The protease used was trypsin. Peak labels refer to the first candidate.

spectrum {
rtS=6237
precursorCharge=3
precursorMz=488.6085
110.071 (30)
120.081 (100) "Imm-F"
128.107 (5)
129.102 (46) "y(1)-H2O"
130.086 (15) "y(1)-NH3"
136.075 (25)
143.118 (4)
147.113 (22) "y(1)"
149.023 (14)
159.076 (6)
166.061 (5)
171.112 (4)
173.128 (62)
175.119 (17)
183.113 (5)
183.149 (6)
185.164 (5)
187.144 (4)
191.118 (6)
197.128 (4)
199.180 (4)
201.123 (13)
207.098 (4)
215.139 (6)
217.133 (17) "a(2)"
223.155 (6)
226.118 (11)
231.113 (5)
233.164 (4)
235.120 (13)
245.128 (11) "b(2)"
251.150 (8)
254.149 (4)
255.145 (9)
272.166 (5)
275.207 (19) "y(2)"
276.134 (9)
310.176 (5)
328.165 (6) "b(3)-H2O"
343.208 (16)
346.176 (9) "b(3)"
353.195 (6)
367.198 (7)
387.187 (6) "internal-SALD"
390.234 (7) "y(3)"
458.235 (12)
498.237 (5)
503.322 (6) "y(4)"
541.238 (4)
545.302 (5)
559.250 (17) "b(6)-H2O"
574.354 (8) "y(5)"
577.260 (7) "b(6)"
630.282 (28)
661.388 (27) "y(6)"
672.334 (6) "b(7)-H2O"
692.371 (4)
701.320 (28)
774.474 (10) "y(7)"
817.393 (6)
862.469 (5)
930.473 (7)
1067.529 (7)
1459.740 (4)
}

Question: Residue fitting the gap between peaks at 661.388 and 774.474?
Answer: Difference 113.086, in line with leucine or isoleucine (L/I) (residue mass 113.084).

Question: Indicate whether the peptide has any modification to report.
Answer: No, there is none to report.

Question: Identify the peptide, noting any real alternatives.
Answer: PFTSGSILSALDKK
Reliability: 99%